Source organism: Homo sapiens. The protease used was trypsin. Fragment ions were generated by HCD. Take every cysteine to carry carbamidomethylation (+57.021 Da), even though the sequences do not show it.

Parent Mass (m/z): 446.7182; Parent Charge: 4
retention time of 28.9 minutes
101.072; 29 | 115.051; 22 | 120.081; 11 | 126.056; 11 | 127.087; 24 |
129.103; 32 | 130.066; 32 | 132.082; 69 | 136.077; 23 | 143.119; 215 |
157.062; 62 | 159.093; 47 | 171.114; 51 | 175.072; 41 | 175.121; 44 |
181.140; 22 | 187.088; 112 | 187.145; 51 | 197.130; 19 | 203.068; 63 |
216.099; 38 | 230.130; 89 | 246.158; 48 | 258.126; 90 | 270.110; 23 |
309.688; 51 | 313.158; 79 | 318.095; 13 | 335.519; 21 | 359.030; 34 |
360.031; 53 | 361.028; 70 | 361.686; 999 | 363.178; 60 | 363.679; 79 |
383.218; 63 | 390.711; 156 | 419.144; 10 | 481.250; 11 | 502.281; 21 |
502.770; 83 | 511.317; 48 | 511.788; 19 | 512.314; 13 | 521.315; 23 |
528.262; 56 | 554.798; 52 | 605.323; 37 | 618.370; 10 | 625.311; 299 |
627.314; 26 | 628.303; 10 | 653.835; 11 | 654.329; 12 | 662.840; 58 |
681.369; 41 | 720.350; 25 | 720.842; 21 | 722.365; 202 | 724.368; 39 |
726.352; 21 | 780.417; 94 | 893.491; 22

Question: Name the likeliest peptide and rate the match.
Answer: AWSDDTSQLGPDKHAR (firm, 99%)

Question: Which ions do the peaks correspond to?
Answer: y1 = 175.121, y2 = 246.158, y3 = 383.218, y4 = 511.317, y7 = 780.417, y7^2 = 390.711, y8 = 893.491, y10^2 = 554.798, y11^2 = 605.323, y12^2 = 662.840, y13^2 = 720.350, b2 = 258.126, y9-H2O^2 = 502.281, y9-NH3^2 = 502.770, y12-H2O^2 = 653.835, y12-NH3^2 = 654.329, a2 = 230.130, internal-GPD = 270.110, internal-SDD = 318.095, internal-SDDT = 419.144, imm(Q) = 101.072, imm(W) = 159.093

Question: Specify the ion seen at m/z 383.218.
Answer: m/z: 383.218 | Ion: y3 | Description: the last 3 residues (HAR), charge 1+